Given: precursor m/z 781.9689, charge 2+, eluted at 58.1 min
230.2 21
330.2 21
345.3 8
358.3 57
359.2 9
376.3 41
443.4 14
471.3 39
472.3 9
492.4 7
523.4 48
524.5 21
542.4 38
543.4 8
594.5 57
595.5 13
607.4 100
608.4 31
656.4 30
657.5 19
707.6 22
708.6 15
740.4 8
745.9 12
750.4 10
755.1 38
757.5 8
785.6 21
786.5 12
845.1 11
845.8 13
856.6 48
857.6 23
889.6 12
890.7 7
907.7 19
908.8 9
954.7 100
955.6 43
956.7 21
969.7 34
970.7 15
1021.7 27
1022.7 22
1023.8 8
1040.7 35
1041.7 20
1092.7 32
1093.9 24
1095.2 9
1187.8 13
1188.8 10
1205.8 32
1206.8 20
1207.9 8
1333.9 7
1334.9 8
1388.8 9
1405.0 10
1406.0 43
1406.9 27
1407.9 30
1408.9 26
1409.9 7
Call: (+229.16)-QLANEALAFK(+229.16)
Match confidence: 0.99
PTMs: a TMT 6/10/11-plex tag on the N-terminus and a TMT 6/10/11-plex tag on K10; Molecular formula: C66[13C]8H121N15[15N]2O19; Error: -0.1 ppm; Share of listed intensity explained: 55%; Bonds covered: 9 of 9; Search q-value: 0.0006; From protein: Uncharacterized protein (PCAL00307_LOCUS16245, A0A7S4EAV9); Residues: 135-144; Protein's organism: Pelagomonas calceolata; Neutral mass: 1561.923 Da; Stretches of unproven order: none
Matched peaks: {"b1": 358.3, "y3": 594.5, "y2": 523.4, "b6": 856.6, "y1": 376.3, "b2": 471.3, "b3": 542.4, "b8": 1040.7, "b7": 969.7, "y9": 1205.8, "y8": 1092.7, "b4": 656.4, "y7": 1021.7, "y8 isotope": 1093.9, "b6 isotope": 857.6, "y4": 707.6, "y7 isotope": 1022.7, "b5": 785.6, "a1": 330.2, "b8 isotope": 1041.7, "y9 isotope": 1206.8, "y6": 907.7, "b7 isotope": 970.7, "a2": 443.4, "y3 isotope": 595.5, "b9 or y9-H2O": 1187.8, "y6-H2O": 889.6, "b5 isotope": 786.5, "b1 isotope": 359.2, "b2 isotope": 472.3, "y6 isotope": 908.8, "a5": 757.5, "b3 isotope": 543.4, "y6-H2O isotope": 890.7}

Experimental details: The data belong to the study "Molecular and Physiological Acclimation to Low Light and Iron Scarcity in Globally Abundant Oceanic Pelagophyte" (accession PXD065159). The sample is from Pelagomonas calceolata. The sample: strain: CCMP1756; material: cells; medium: Aquil synthetic seawater; mixed conditions: iron replete, deplete and resupply at high and low light, day and night, plus pooled reference; fraction: 4. Digestion was done with trypsin. The spectra come from LTQ Orbitrap Velos, and fragmentation was by CID. Fragments were measured at unit resolution, so match them within 0.5 m/z.